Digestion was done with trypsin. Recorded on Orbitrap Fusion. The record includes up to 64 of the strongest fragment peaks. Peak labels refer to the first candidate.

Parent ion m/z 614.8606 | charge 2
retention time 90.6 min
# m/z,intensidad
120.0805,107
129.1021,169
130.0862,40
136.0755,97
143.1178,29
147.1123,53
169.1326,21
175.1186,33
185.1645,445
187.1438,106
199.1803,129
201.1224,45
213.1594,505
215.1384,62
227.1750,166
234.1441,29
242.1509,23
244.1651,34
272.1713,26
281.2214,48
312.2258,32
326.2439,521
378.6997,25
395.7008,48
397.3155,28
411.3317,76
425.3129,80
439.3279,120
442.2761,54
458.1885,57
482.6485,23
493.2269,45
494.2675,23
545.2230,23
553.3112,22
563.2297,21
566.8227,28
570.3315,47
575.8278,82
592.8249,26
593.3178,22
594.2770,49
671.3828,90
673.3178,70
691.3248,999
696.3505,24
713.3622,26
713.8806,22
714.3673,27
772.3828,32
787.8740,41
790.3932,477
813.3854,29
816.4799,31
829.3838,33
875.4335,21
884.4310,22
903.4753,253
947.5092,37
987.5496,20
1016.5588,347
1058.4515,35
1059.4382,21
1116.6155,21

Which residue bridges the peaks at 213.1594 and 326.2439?
Taking the difference yields 113.0845, in agreement with leucine or isoleucine (L/I), residue mass 113.0841.

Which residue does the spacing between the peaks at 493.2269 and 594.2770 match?
They sit 101.0501 apart, and that matches threonine (T) (residue mass 101.0477).

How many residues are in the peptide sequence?
It contains 12 residues.

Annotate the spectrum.
ion	m/z
y1 +K	147.11
y2 +S	234.14
y5 +GSD	493.23
y6 +T	594.28
y7 +P	691.32
y8 +V	790.39
y8^2	395.70
y9 +I	903.48
y10 +L	1016.56
b2 +IV	213.16
b3 +L	326.24
b4 +I	439.33
y1-18	129.10
y1-17	130.09
y7-18	673.32
y8-18	772.38
a2	185.16
a4	411.33
internal LI-28	199.18
internal LI	227.18
internal VLIV	425.31
internal PTGSD	458.19
internal PTGSDS	545.22

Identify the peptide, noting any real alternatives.
IVLIVPTGSDSK (confidence 99%)